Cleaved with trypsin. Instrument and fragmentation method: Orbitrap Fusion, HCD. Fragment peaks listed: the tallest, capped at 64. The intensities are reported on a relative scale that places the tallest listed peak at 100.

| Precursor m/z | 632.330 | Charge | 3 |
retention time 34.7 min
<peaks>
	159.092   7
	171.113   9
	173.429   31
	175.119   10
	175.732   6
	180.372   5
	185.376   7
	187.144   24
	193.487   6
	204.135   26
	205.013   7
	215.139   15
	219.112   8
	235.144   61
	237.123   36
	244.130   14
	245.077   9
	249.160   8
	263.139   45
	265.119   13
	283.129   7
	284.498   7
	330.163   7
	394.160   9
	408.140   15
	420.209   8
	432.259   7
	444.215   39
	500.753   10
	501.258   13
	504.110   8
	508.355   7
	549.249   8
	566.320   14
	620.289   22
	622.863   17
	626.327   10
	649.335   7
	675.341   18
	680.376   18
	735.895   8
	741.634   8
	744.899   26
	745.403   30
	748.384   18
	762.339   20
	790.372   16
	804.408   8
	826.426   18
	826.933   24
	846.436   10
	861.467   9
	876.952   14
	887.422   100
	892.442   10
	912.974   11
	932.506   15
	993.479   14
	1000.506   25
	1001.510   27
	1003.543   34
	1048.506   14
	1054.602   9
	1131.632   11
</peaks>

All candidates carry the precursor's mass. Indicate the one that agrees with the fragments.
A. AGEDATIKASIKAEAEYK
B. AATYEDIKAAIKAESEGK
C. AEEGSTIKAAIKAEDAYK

Option B, AATYEDIKAAIKAESEGK. The counts of b and y ions that match are 0 for A, 18 for B and 0 for C.

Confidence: almost certain
Peak labels: 204.135 y2, 244.130 b3, 394.160 int. TYE, 408.140 int. YED, 420.209 y4, 549.249 y5, 566.320 y11^2, 620.289 y6, 622.863 y12^2, 626.327 precursor-H2O^3, 680.376 y13^2, 735.895 y14-H2O^2, 744.899 y14^2, 745.403 y14^2 13C, 748.384 y7, 826.426 y15^2, 826.933 y15^2 13C, 846.436 b16^2, 861.467 y8, 876.952 y16^2, 892.442 b8, 932.506 y9, 1003.543 y10, 1131.632 y11